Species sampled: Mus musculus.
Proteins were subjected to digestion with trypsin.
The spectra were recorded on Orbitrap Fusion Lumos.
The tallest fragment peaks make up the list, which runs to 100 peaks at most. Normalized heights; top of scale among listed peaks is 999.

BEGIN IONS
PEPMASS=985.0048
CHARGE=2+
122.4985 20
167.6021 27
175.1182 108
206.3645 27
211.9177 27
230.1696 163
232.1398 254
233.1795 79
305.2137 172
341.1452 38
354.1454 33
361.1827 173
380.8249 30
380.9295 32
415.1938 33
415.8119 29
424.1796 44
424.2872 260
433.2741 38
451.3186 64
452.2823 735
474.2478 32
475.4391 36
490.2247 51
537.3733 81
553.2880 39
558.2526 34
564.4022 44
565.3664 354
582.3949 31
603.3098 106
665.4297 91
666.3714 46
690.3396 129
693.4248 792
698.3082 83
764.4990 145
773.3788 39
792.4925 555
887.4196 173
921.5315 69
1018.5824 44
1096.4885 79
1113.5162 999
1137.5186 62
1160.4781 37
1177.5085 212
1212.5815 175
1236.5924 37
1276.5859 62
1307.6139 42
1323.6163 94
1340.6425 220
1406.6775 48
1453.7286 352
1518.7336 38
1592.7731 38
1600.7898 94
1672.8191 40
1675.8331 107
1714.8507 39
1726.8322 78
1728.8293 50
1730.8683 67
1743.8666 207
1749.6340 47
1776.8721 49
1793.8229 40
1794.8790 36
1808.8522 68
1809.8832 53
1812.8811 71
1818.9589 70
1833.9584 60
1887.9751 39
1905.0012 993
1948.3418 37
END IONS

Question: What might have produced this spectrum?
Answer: [TMTpro]-FIQVPENM[Oxidation]SIEEGR, probability 99%

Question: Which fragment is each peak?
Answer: 175.1182 -> y1, 232.1398 -> y2, 361.1827 -> y3, 490.2247 -> y4, 603.3098 -> y5, 690.3396 -> y6, 1177.5085 -> y10, 1276.5859 -> y11, 452.2823 -> b1, 565.3664 -> b2, 693.4248 -> b3, 792.4925 -> b4, 1018.5824 -> b6, 1794.8790 -> b13, 773.3788 -> y7-CH4SO, 887.4196 -> y8-CH4SO, 1113.5162 -> y10-CH4SO, 1160.4781 -> y10-NH3, 1212.5815 -> y11-CH4SO, 1340.6425 -> y12-CH4SO, 1453.7286 -> y13-CH4SO, 1776.8721 -> b13-H2O, 424.2872 -> a1, 537.3733 -> a2, 665.4297 -> a3, 764.4990 -> a4, 341.1452 -> int. PEN, 305.2137 -> whole tag

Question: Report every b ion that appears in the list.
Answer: b1, b2, b3, b4, b6 and b13.